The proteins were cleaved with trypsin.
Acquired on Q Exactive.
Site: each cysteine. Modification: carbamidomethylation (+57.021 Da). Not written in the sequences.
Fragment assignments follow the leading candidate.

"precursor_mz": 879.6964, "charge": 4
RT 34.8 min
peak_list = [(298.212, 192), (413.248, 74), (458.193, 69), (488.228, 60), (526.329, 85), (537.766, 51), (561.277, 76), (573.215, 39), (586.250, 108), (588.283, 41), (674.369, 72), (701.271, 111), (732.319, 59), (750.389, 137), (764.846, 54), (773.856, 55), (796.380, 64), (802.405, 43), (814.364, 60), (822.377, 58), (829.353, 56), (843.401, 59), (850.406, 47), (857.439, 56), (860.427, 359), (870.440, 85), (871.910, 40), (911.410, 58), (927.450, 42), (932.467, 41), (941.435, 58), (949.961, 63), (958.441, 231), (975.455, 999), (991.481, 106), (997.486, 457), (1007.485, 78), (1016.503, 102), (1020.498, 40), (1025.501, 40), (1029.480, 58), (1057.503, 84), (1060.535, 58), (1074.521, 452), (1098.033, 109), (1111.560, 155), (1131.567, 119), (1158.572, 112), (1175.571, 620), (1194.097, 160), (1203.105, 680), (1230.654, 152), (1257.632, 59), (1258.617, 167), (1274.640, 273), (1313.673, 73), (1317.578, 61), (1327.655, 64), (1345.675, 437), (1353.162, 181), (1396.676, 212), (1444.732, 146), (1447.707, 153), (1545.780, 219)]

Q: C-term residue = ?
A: Lysine (K).

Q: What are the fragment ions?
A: 298.212 b3+ | 488.228 y8++ | 526.329 b5+ | 537.766 y9++ | 561.277 y4+ | 586.250 internal-PTSGDQ | 588.283 y10++ | 674.369 y5+ | 732.319 internal-PLYNED | 802.405 y21+++ | 843.401 y7-NH3+ | 860.427 y7+ | 958.441 y8-NH3+ | 975.455 y8+ | 997.486 y27+++ | 1007.485 y18-H2O++ | 1016.503 y18++ | 1057.503 y9-NH3+ | 1074.521 y9+ | 1098.033 y19++ | 1111.560 b11+ | 1175.571 y10+ | 1194.097 y21-H2O++ | 1203.105 y21++ | 1258.617 y22-NH3++ | 1274.640 y11+ | 1327.655 y12-H2O+ | 1345.675 y12+ | 1353.162 y24++ | 1396.676 y25++ | 1444.732 y13+ | 1545.780 y14+

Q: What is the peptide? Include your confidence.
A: LAIIDPTSGDQPLYNEDKTVAVTVN[Deamidated]GEIYNHK
Assignment confidence: 98%
Next best: none in contention

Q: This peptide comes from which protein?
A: Asparagine synthetase [glutamine-hydrolyzing] 2 (ASN2, Q9LV77), residues 51 to 82 (not unique: other genes encoding it, 1).

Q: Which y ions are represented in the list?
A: y4, y5, y7, y8, y9, y10, y11, y12, y13, y14, y18, y19, y21, y24, y25 and y27.

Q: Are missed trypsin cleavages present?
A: 1 missed, following K18.